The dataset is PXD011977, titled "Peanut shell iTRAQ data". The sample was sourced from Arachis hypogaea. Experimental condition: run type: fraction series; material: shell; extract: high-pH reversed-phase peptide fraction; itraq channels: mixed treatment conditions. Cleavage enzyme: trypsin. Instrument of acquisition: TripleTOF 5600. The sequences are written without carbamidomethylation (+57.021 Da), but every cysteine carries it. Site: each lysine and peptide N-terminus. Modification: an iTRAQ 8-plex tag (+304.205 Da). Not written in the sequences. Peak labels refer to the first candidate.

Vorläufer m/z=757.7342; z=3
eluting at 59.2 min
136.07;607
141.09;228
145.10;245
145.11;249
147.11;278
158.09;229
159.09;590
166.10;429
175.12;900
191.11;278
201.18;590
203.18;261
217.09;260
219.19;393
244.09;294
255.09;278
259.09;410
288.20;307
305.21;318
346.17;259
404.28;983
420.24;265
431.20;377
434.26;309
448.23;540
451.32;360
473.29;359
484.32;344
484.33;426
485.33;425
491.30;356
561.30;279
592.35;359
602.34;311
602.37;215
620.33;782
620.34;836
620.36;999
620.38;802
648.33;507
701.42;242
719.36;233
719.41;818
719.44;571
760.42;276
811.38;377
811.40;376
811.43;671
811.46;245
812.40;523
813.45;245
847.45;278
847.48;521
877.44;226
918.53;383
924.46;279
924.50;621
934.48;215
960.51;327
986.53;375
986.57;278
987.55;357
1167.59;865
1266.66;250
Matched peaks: 136.07 imm. Y, 159.09 imm. W, 175.12 y1, 404.28 b1, 431.20 y3-NH3, 448.23 y3, 602.34 b3-H2O, 620.36 b3, 701.42 b4-H2O, 719.41 b4, 811.40 y6, 847.48 b5, 918.53 b6, 924.50 y7, 987.55 b7-H2O, 1167.59 y9, 1266.66 y10
Putative IDs:
* VSEVQASVNELYSLWSR, probability 99%
PTMs: only the fixed ones | Chemical formula: C94[13C]7H159N26[15N]O32 | Calculated mass: 2270.1850 Da | Explained intensity: 36% | Bonds covered: 11 of 16